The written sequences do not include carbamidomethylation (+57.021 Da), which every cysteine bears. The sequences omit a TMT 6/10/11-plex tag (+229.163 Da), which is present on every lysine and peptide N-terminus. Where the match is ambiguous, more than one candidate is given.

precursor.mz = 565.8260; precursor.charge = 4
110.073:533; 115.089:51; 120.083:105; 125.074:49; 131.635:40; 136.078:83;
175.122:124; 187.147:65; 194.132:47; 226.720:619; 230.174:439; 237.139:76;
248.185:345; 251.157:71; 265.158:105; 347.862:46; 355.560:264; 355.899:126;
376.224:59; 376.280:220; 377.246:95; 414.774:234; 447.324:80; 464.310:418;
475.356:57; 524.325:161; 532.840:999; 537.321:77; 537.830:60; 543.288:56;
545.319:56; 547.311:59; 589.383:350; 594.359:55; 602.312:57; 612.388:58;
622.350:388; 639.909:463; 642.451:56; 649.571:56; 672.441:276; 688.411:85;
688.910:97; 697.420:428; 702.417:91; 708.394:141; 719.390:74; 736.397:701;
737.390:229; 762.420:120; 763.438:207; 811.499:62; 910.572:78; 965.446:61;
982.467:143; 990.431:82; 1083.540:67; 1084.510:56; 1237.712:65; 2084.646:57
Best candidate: FSTGNMDTLHVRPQAK [0.99]
PTMs: only the fixed ones; Chemical formula: C93[13C]8H164N26[15N]2O28S; Monoisotopic mass: 2259.2200 Da; Precursor mass error: +24.3 ppm; Intensity explained: 71%; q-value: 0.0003; Measured neutral mass: 2259.275 Da; Order taken from the database: S2-G4, P13-Q14
Assignments: 110.073 immonium H; 120.083 immonium F; 230.174 whole tag; 237.139 int. HV; 251.157 int. LH; 355.560 y7^3; 355.899 y7^3 isotope; 376.280 y1; 377.246 b1; 414.774 y5^2; 447.324 y2; 464.310 y6^2; 524.325 y7-NH3^2; 532.840 y7^2; 547.311 b3-H2O; 589.383 y8^2; 594.359 a4; 622.350 b4; 639.909 y9^2; 672.441 y4; 688.411 y10-H2O^2; 688.910 y10-NH3^2; 697.420 y10^2; 708.394 a5; 736.397 b5; 737.390 b5 isotope; 910.572 y6-NH3; 965.446 b7-NH3; 982.467 b7

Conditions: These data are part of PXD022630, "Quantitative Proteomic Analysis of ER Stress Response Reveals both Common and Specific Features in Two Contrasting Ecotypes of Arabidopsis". The analysed material came from Arabidopsis thaliana. Whole 9-day-old seedlings treated 12 h with 5 µg/mL tunicamycin or untreated; urea lysis, TCA precipitation, trypsin digestion, TMT labelling, high-pH reverse-phase fractionation, nanoLC-MS/MS on Q Exactive Plus. Sample details: material: whole seedlings. Enzyme used for proteolysis: trypsin. Fragmentation was done with HCD.